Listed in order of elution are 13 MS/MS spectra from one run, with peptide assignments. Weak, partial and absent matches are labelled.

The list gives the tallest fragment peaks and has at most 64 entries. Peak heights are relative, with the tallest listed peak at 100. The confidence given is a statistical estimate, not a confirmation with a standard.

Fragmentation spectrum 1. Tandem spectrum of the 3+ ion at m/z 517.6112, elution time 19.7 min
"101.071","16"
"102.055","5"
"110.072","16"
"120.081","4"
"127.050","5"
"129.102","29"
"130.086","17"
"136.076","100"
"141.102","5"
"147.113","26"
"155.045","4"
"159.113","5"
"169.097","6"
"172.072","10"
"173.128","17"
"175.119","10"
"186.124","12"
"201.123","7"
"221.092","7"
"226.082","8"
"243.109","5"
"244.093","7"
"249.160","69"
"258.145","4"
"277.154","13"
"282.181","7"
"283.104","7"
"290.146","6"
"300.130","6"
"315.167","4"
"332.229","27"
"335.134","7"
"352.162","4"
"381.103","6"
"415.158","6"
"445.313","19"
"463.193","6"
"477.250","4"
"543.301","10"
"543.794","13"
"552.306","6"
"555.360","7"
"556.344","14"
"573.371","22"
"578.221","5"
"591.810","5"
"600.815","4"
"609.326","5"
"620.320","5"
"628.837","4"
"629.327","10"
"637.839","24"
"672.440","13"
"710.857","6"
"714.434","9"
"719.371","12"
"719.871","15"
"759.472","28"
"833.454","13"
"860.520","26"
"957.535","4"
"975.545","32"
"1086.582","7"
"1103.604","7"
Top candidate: IYGNQDTSVQLK[Carbamidomethyl]K - 90%
Peak identities: 101.071 -> Imm-Q, 129.102 -> y(1)-H2O, 130.086 -> y(1)-NH3, 136.076 -> Imm-Y, 147.113 -> y(1), 172.072 -> internal GN, 221.092 -> internal YG, 243.109 -> internal NQ, 244.093 -> internal QD, 249.160 -> a(2), 277.154 -> b(2), 300.130 -> internal GNQ, 315.167 -> internal SVQ, 332.229 -> y(2), 335.134 -> internal YGN, 415.158 -> internal GNQD, 445.313 -> y(3), 463.193 -> internal YGNQ, 543.301 -> y(9)-H2O++, 543.794 -> y(9)-NH3++, 552.306 -> y(9)++, 555.360 -> y(4)-H2O, 556.344 -> y(4)-NH3, 573.371 -> y(4), 600.815 -> y(10)-NH3++, 609.326 -> y(10)++, 628.837 -> y(11)-H2O++, 629.327 -> y(11)-NH3++, 637.839 -> y(11)++, 672.440 -> y(5), 710.857 -> y(12)-NH3++, 719.371 -> y(12)++, 719.871 -> y(12)++ isotope, 759.472 -> y(6), 860.520 -> y(7), 957.535 -> y(8)-H2O, 975.545 -> y(8), 1086.582 -> y(9)-NH3, 1103.604 -> y(9)

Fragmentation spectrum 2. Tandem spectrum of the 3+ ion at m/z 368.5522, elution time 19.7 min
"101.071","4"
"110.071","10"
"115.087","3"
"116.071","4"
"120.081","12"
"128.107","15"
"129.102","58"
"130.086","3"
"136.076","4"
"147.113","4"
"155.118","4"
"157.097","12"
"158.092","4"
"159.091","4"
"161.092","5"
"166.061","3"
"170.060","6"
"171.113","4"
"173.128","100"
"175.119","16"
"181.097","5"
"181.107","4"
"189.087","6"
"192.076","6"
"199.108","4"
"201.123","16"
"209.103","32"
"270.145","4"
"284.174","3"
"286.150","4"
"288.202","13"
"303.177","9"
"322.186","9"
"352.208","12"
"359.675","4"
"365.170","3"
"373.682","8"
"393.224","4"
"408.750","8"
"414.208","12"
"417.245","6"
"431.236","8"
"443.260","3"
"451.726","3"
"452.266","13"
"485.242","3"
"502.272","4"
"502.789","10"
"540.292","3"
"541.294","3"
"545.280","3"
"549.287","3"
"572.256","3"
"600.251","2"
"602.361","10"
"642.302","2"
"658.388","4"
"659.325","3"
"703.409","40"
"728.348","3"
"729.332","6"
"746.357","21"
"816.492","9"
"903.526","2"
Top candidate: VTSITK[Carbamidomethyl]ELR - 90%
Peak identities: 158.092 -> y(1)-NH3, 161.092 -> internal TS-CO, 173.128 -> a(2), 175.119 -> y(1), 189.087 -> internal TS, 201.123 -> b(2), 270.145 -> b(3)-H2O, 288.202 -> y(2), 352.208 -> y(5)++, 408.750 -> y(6)++, 417.245 -> y(3), 443.260 -> y(7)-H2O++, 452.266 -> y(7)++, 502.789 -> y(8)++, 602.361 -> y(4), 703.409 -> y(5), 816.492 -> y(6), 903.526 -> y(7)

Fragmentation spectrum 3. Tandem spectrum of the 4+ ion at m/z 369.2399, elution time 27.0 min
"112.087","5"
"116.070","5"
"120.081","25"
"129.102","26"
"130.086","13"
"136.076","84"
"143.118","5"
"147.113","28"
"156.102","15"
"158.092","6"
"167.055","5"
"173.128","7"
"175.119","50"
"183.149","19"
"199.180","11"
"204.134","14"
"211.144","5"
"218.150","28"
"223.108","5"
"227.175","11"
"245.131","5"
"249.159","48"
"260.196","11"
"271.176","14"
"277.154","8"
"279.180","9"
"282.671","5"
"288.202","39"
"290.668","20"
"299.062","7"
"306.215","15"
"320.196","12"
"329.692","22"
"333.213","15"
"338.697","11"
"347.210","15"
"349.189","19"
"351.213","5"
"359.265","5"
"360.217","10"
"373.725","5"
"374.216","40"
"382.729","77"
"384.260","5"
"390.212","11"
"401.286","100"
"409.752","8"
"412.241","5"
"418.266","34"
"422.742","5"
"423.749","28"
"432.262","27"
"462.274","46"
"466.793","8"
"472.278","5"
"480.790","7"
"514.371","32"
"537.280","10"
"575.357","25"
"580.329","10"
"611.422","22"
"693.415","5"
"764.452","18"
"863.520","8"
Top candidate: RHTK[Carbamidomethyl]LAVPIILR - 40%; RH[Carbamidomethyl]TKLAVPIILR - 25%
Too few site-determining ions to place the modification firmly.
Peak identities, assuming the first: 112.087 -> Imm-R-NH3, 158.092 -> y(1)-NH3, 175.119 -> y(1), 183.149 -> internal PI-CO, 199.180 -> internal II-CO, 211.144 -> internal PI, 227.175 -> internal II, 271.176 -> y(2)-NH3, 288.202 -> y(2), 290.668 -> b(4)++, 306.215 -> y(5)++, 338.697 -> b(5)-NH3++, 347.210 -> b(5)++, 373.725 -> b(6)-H2O++, 374.216 -> b(6)-NH3++, 382.729 -> b(6)++, 384.260 -> y(3)-NH3, 401.286 -> y(3), 423.749 -> b(7)-NH3++, 432.262 -> b(7)++, 472.278 -> b(8)-NH3++, 480.790 -> b(8)++, 514.371 -> y(4), 580.329 -> b(4), 611.422 -> y(5), 693.415 -> b(5), 764.452 -> b(6), 863.520 -> b(7)

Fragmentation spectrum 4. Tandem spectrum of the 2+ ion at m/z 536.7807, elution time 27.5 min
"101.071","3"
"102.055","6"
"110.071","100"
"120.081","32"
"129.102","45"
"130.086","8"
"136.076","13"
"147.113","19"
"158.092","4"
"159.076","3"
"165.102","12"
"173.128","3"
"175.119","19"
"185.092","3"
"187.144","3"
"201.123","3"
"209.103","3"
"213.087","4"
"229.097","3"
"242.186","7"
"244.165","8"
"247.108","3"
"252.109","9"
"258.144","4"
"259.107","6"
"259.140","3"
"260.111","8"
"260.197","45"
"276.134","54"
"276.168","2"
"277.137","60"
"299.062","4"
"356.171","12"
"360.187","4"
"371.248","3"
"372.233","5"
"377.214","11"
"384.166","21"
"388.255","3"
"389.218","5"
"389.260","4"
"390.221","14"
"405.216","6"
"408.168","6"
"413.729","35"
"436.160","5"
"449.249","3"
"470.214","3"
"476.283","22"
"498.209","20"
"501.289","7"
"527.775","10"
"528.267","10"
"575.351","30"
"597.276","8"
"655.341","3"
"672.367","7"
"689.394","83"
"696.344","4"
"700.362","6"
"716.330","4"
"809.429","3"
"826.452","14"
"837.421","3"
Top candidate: [Formyl]-FAHNVVTTR - 85%
Peak identities: 110.071 -> Imm-H, 120.081 -> Imm-F, 158.092 -> y(1)-NH3, 173.128 -> internal VT-CO, 175.119 -> y(1), 201.123 -> internal VT, 209.103 -> internal AH, 229.097 -> b(2)-H2O, 247.108 -> b(2), 252.109 -> internal HN, 259.140 -> y(2)-NH3, 276.168 -> y(2), 356.171 -> a(3), 360.187 -> y(3)-NH3, 377.214 -> y(3), 384.166 -> b(3), 405.216 -> y(7)-NH3++, 413.729 -> y(7)++, 449.249 -> y(8)++, 470.214 -> a(4), 476.283 -> y(4), 498.209 -> b(4), 527.775 -> prec-H2O++, 528.267 -> prec-NH3++, 575.351 -> y(5), 597.276 -> b(5), 672.367 -> y(6)-NH3, 689.394 -> y(6), 696.344 -> b(6), 809.429 -> y(7)-NH3, 826.452 -> y(7)

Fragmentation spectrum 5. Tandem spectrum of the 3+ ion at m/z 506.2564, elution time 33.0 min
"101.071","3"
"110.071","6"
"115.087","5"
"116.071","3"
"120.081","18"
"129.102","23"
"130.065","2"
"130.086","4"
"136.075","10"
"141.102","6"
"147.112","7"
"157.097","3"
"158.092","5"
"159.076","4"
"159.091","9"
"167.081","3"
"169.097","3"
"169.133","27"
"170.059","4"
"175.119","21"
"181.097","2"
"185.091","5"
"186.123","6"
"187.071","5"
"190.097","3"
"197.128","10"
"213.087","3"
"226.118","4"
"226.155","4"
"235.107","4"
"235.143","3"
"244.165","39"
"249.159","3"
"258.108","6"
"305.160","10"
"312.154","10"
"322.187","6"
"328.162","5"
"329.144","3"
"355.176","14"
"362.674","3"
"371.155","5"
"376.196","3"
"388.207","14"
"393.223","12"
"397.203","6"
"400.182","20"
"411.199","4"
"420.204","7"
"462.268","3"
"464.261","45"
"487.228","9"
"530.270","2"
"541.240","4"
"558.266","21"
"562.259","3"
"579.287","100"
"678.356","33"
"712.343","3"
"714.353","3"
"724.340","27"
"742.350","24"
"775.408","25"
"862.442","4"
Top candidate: WK[Carbamidomethyl]DAPSPVDAAFR - 60%; [Carbamidomethyl]-WKDAPSPVDAAFR - 15%
Too few site-determining ions to place the modification firmly.
Peak identities, assuming the first: 120.081 -> Imm-F, 141.102 -> internal AP-CO, 157.097 -> internal PS-CO, 158.092 -> y(1)-NH3, 159.076 -> internal DA-CO, 159.091 -> Imm-W, 167.081 -> internal PS-H2O, 169.097 -> internal AP, 169.133 -> internal PV-CO, 175.119 -> y(1), 185.091 -> internal PS, 187.071 -> internal DA, 197.128 -> internal PV, 258.108 -> internal DAA, 305.160 -> y(2)-NH3, 312.154 -> internal PVD, 322.187 -> y(2), 328.162 -> b(5)++, 355.176 -> b(2)-NH3, 362.674 -> b(6)-H2O++, 371.155 -> internal DAPS, 376.196 -> y(3)-NH3, 388.207 -> y(7)++, 393.223 -> y(3), 411.199 -> b(7)-H2O++, 420.204 -> b(7)++, 464.261 -> y(4), 487.228 -> b(3), 530.270 -> a(4), 541.240 -> b(4)-NH3, 558.266 -> b(4), 562.259 -> y(5)-NH3, 579.287 -> y(5), 678.356 -> y(6), 714.353 -> a(6), 724.340 -> b(6)-H2O, 742.350 -> b(6), 775.408 -> y(7), 862.442 -> y(8)

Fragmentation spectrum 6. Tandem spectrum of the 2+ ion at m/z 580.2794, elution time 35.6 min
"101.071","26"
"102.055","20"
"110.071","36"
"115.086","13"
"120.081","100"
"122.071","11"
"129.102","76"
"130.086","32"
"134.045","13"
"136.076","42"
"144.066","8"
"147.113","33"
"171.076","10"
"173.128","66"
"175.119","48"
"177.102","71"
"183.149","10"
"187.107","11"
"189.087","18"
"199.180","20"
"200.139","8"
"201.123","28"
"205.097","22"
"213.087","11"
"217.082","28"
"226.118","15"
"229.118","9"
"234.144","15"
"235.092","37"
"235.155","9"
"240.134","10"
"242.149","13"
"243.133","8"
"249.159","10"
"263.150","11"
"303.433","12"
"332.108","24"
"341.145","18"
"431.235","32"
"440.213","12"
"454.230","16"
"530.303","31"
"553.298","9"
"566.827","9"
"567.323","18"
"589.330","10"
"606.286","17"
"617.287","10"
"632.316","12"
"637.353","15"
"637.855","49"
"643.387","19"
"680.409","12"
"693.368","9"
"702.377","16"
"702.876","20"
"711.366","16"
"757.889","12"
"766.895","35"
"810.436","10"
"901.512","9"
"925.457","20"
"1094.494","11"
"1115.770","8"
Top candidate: LPDQVTGVDTD - 90%
Peak identities: 101.071 -> Imm-Q, 134.045 -> y(1), 183.149 -> a(2), 217.082 -> y(2)-H2O, 235.092 -> y(2), 332.108 -> y(3)-H2O, 454.230 -> b(4), 553.298 -> b(5), 711.366 -> b(7), 810.436 -> b(8), 925.457 -> b(9)

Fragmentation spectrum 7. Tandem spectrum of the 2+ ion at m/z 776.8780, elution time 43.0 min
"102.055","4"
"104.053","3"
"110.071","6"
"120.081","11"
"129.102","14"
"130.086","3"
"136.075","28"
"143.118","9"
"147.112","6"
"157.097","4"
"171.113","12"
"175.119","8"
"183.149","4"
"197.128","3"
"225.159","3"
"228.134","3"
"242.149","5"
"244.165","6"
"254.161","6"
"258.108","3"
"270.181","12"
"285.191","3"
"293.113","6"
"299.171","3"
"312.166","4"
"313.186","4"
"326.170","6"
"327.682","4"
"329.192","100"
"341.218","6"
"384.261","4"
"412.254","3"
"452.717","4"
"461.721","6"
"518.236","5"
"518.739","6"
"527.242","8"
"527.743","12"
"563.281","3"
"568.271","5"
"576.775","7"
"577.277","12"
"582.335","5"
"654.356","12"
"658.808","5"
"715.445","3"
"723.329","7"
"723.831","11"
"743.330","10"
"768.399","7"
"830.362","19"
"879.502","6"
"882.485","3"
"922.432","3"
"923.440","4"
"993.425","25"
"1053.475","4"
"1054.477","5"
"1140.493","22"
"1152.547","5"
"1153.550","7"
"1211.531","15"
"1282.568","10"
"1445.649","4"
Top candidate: GIVAAFYSGSSYSSR selected as M+1 - 99%
Peak identities: 120.081 -> Imm-F, 136.075 -> Imm-Y, 143.118 -> a(2), 171.113 -> b(2), 175.119 -> y(1), 242.149 -> internal VAA, 270.181 -> b(3), 341.218 -> b(4), 384.261 -> a(5), 412.254 -> b(5), 743.330 -> y(7), 830.362 -> y(8), 993.425 -> y(9), 1140.493 -> y(10), 1211.531 -> y(11), 1282.568 -> y(12)

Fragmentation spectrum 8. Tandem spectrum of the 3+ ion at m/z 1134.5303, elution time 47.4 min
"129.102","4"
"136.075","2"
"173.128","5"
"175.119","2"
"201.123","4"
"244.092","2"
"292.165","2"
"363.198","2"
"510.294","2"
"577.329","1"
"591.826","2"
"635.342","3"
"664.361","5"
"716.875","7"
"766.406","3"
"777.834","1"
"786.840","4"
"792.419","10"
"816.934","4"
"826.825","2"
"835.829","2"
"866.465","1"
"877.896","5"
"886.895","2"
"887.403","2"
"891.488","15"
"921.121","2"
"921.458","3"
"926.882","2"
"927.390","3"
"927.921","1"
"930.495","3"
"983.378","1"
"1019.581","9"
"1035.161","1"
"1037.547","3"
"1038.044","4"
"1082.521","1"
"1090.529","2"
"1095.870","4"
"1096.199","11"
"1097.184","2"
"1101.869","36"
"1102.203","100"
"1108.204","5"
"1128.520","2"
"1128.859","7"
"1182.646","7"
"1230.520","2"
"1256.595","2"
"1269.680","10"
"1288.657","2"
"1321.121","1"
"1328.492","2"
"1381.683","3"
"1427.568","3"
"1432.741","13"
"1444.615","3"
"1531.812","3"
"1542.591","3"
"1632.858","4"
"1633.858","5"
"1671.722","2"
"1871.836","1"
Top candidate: SIS[Phospho]GESGERTEDVDQVTVYSYKVQSTITSR - 50%; SISGES[Phospho]GERTEDVDQVTVYSYKVQSTITSR - 40%
Too few site-determining ions to place the modification firmly.
Peak identities, assuming the first: 136.075 -> Imm-Y, 173.128 -> a(2), 175.119 -> y(1), 201.123 -> b(2), 244.092 -> internal DQ, 292.165 -> internal YK, 363.198 -> y(3), 510.294 -> y(9)++, 577.329 -> y(5), 591.826 -> y(10)++, 635.342 -> y(11)++, 664.361 -> y(6), 716.875 -> y(12)++, 766.406 -> y(13)++, 786.840 -> b(15)-H3PO4++, 792.419 -> y(7), 816.934 -> y(14)++, 826.825 -> b(15)-H2O++, 835.829 -> b(15)++, 866.465 -> y(15)++, 886.895 -> b(17)-H3PO4++, 887.403 -> b(17)-H3PO4++ isotope, 891.488 -> y(8), 926.882 -> b(17)-H2O++, 927.390 -> b(17)-H2O++ isotope, 930.495 -> y(16)++, 983.378 -> b(9), 1019.581 -> y(9), 1037.547 -> y(18)++, 1038.044 -> y(18)++ isotope, 1101.869 -> prec-H3PO4+++, 1102.203 -> prec-H3PO4+++ isotope, 1128.520 -> prec-H2O+++, 1128.859 -> prec-NH3+++, 1182.646 -> y(10), 1230.520 -> b(12)-H3PO4, 1256.595 -> b(23)-H3PO4++, 1269.680 -> y(11), 1328.492 -> b(12), 1427.568 -> b(13), 1432.741 -> y(12), 1444.615 -> b(14)-H3PO4, 1531.812 -> y(13), 1542.591 -> b(14), 1632.858 -> y(14), 1633.858 -> y(14) isotope

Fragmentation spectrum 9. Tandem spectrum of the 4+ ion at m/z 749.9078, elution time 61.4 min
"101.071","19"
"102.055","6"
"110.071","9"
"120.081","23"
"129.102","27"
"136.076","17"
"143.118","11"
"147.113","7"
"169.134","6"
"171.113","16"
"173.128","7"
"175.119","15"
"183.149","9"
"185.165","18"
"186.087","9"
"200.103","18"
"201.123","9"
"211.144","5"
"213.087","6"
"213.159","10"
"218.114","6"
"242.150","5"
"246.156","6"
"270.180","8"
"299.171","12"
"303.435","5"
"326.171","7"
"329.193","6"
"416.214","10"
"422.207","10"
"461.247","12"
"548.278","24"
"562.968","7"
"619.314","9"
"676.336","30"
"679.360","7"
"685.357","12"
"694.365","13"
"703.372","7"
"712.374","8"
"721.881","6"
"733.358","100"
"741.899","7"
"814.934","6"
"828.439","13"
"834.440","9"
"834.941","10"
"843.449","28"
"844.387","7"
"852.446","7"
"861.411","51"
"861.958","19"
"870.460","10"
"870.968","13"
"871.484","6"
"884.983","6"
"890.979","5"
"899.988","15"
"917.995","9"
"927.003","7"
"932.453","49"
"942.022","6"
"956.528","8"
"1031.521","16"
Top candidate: LDGHK[Hex]VLSSLQTIQGLLVAQGGASSQAR - 35%
Peak identities: 101.071 -> Imm-Q, 110.071 -> Imm-H, 143.118 -> internal GL-CO, 171.113 -> internal GL, 175.119 -> y(1), 185.165 -> internal VL-CO, 186.087 -> internal QG, 200.103 -> internal AQ, 201.123 -> a(2), 213.159 -> internal VL, 242.150 -> internal LQ, 246.156 -> y(2), 299.171 -> internal IQG, 416.214 -> internal SSLQ, 422.207 -> y(9)-H2O++, 461.247 -> y(4), 548.278 -> y(5), 619.314 -> y(6), 676.336 -> y(7), 712.374 -> b(12)-H2O++, 721.881 -> y(15)++, 733.358 -> y(8), 844.387 -> y(9)-NH3, 861.411 -> y(9), 870.460 -> b(15)++, 870.968 -> b(15)++ isotope, 917.995 -> b(16)-H2O++, 927.003 -> b(16)++, 932.453 -> y(10), 1031.521 -> y(11)

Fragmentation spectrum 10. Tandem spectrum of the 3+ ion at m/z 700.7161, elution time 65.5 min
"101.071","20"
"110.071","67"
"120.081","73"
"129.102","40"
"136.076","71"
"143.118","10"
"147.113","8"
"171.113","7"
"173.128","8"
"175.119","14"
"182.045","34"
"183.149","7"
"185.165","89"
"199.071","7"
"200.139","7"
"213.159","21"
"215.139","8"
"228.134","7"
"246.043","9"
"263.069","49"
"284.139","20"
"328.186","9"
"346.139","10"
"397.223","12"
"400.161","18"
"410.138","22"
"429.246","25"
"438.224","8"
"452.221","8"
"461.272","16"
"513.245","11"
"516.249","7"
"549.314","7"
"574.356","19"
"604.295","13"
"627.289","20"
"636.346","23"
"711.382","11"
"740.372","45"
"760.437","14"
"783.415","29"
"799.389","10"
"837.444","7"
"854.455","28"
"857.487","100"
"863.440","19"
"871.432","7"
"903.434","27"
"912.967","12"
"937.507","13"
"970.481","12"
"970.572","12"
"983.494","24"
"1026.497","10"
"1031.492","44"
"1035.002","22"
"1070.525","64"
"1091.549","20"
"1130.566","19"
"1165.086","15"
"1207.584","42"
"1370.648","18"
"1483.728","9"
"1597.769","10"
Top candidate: DFHINLYQVLPWLK[Carbamidomethyl]EK - 60%; DFHINLYQVLPWLKE[Carbamidomethyl]K - 10%
Too few site-determining ions to place the modification firmly.
Peak identities, assuming the first: 101.071 -> Imm-Q, 110.071 -> Imm-H, 120.081 -> Imm-F, 129.102 -> y(1)-H2O, 136.076 -> Imm-Y, 147.113 -> y(1), 185.165 -> internal VL-CO, 200.139 -> internal IN-CO, 213.159 -> internal VL, 228.134 -> internal IN, 284.139 -> internal PW, 397.223 -> internal LPW, 400.161 -> b(3), 429.246 -> y(6)++, 452.221 -> b(7)++, 461.272 -> y(3), 513.245 -> b(4), 516.249 -> b(8)++, 574.356 -> y(4), 627.289 -> b(5), 711.382 -> internal PWLK[Carbamidomethyl]E, 740.372 -> b(6), 760.437 -> y(5), 857.487 -> y(6), 903.434 -> b(7), 970.572 -> y(7), 1031.492 -> b(8), 1130.566 -> b(9)

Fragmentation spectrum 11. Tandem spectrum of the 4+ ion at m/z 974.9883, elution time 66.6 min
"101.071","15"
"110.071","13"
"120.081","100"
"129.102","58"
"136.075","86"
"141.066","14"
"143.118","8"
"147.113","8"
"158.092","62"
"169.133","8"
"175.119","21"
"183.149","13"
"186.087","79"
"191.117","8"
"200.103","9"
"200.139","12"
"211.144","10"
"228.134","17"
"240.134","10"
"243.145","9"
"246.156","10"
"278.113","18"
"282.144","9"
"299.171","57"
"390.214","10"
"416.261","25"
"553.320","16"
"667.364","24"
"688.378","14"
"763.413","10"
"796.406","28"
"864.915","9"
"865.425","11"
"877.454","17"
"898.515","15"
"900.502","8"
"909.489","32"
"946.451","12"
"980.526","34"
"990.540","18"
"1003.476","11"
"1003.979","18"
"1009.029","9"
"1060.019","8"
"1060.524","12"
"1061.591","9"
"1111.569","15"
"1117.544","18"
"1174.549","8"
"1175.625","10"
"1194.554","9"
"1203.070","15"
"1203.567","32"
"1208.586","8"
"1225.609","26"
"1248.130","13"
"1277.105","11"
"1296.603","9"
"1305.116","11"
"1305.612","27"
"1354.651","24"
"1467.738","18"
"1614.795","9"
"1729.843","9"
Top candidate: NAIGGKFPLYNLGFGNN[Deamidated]LNYNFLENMALENHGLAR - 40%; NAIGGKFPLYNLGFGNNLN[Deamidated]YNFLENMALENHGLAR - 25%; NAIGGKFPLYNLGFGNNLNYN[Deamidated]FLENMALENHGLAR - 20%; NAIGGKFPLYNLGFGN[Deamidated]NLNYNFLENMALENHGLAR - 10%
Too few site-determining ions to place the modification firmly.
Peak identities, assuming the first: 110.071 -> Imm-H, 120.081 -> Imm-F, 136.075 -> Imm-Y, 158.092 -> a(2), 175.119 -> y(1), 183.149 -> internal PL-CO, 186.087 -> b(2), 200.139 -> internal NL-CO, 211.144 -> internal PL, 228.134 -> internal NL, 243.145 -> internal GGK, 246.156 -> y(2), 278.113 -> internal YN, 282.144 -> b(3)-NH3, 299.171 -> b(3), 390.214 -> internal GGKF, 416.261 -> y(4), 553.320 -> y(5), 667.364 -> y(6), 688.378 -> b(7), 796.406 -> y(7), 898.515 -> b(9), 909.489 -> y(8), 946.451 -> y(16)++, 980.526 -> y(9), 1003.476 -> y(17)++, 1003.979 -> y(17)++ isotope, 1060.019 -> y(18)++, 1060.524 -> y(18)++ isotope, 1111.569 -> y(10), 1117.544 -> y(19)++, 1174.549 -> y(20)++, 1175.625 -> b(11), 1194.554 -> y(21)-NH3++, 1203.070 -> y(21)++, 1203.567 -> y(21)++ isotope, 1208.586 -> y(11)-NH3, 1225.609 -> y(11), 1296.603 -> y(23)-NH3++, 1305.116 -> y(23)++, 1305.612 -> y(23)++ isotope, 1354.651 -> y(12), 1467.738 -> y(13), 1614.795 -> y(14)

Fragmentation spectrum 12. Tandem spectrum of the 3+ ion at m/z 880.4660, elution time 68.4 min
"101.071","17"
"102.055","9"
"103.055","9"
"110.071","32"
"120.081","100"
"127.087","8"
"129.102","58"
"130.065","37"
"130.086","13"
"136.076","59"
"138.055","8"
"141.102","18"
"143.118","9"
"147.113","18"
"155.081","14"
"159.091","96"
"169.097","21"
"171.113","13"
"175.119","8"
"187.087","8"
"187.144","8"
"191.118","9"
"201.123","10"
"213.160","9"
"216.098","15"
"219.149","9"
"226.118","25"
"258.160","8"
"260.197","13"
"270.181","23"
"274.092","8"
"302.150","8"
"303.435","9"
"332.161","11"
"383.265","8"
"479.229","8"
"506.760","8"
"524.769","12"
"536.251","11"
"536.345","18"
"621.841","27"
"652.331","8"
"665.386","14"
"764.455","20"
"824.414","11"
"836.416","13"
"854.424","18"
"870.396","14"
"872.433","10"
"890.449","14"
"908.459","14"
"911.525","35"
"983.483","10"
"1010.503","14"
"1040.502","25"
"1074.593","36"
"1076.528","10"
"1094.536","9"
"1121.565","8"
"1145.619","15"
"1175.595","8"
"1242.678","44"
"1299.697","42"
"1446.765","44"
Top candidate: ITK[Hex]TSSQWVFGPAYFVEYLIK - 85%
Peak identities: 101.071 -> Imm-Q, 102.055 -> Imm-E, 120.081 -> Imm-F, 127.087 -> internal GP-CO, 129.102 -> y(1)-H2O, 130.086 -> y(1)-NH3, 136.076 -> Imm-Y, 141.102 -> internal PA-CO, 147.113 -> y(1), 155.081 -> internal GP, 159.091 -> Imm-W, 169.097 -> internal PA, 187.144 -> y(3)++, 216.098 -> internal SQ, 226.118 -> internal GPA, 260.197 -> y(2), 302.150 -> internal FGP, 332.161 -> internal PAY, 479.229 -> internal PAYF, 536.345 -> y(4), 621.841 -> y(10)++, 665.386 -> y(5), 764.455 -> y(6), 890.449 -> b(7)-H2O, 908.459 -> b(7), 911.525 -> y(7), 1074.593 -> y(8), 1076.528 -> b(8)-H2O, 1094.536 -> b(8), 1145.619 -> y(9), 1175.595 -> b(9)-H2O, 1242.678 -> y(10), 1299.697 -> y(11), 1446.765 -> y(12)

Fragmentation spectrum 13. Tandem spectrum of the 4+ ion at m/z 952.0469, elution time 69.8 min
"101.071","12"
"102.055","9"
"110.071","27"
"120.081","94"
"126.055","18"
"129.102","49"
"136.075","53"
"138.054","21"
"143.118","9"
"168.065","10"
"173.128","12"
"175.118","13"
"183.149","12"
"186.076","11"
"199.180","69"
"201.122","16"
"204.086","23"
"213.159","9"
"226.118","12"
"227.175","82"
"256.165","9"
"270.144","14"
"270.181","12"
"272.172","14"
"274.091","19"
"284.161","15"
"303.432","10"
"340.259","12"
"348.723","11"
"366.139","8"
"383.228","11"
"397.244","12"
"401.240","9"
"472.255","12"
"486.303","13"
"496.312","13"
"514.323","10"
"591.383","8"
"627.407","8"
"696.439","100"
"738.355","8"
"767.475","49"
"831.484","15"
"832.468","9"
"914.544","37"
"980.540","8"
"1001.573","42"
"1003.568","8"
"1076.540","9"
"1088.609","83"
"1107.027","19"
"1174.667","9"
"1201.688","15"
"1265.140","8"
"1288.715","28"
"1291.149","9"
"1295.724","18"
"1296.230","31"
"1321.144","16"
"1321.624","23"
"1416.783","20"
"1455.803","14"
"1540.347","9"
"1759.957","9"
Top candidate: LLLSTVVGLFTAPGLHLK[Carbamidomethyl]QPFVQSLSSFAPITLPR - 40%; LLLSTVVGLFTAPGLH[Carbamidomethyl]LKQPFVQSLSSFAPITLPR - 30%
Too few site-determining ions to place the modification firmly.
Peak identities, assuming the first: 101.071 -> Imm-Q, 110.071 -> Imm-H, 120.081 -> Imm-F, 173.128 -> internal LS-CO, 175.118 -> y(1), 199.180 -> a(2), 201.122 -> internal LS, 226.118 -> internal QP, 227.175 -> b(2), 256.165 -> internal VVG, 270.144 -> internal TAP, 270.181 -> internal VGL, 272.172 -> y(2), 340.259 -> b(3), 348.723 -> y(6)++, 383.228 -> internal APIT, 401.240 -> internal LSTV, 472.255 -> internal QPFV, 486.303 -> y(4), 627.407 -> b(6), 696.439 -> y(6), 767.475 -> y(7), 914.544 -> y(8), 1001.573 -> y(9), 1088.609 -> y(10), 1201.688 -> y(11), 1288.715 -> y(12), 1295.724 -> y(23)++, 1296.230 -> y(23)++ isotope, 1416.783 -> y(13), 1540.347 -> y(28)++, 1759.957 -> y(16)

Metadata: The sample was digested using trypsin. The experiment used Q Exactive HF-X as its mass spectrometer.